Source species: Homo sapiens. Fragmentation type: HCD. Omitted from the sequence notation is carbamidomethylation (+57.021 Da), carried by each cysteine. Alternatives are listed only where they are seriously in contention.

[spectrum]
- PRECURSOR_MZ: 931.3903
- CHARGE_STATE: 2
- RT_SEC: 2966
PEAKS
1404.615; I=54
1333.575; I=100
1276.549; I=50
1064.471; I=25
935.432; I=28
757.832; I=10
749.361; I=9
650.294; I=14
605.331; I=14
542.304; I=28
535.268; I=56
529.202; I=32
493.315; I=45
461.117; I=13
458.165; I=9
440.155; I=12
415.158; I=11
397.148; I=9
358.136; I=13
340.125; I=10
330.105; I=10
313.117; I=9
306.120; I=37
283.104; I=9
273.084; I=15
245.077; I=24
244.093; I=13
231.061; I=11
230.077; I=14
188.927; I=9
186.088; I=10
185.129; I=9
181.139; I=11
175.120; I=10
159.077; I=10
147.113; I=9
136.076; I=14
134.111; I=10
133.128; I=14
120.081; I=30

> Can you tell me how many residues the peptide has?
18 residues.

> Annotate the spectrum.
- y1, 175.120
- int GQ, 186.088
- int GDG, 230.077
- int DE, 245.077
- b3, 273.084
- b4, 330.105
- int GDGQ, 358.136
- b5-H2O, 440.155
- b5, 458.165
- b6, 529.202
- y4, 535.268
- y5, 650.294
- y6, 749.361
- y14-H2O++, 757.832
- y8, 935.432
- y9, 1064.471
- y11, 1276.549
- y12, 1333.575
- y13, 1404.615

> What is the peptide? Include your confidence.
[+43.0058]-GGDGQAGPDEGEVDSCLR
Probability correct: 0.99

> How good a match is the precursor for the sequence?
theoretical_mz=931.3845; error=+6.2 ppm.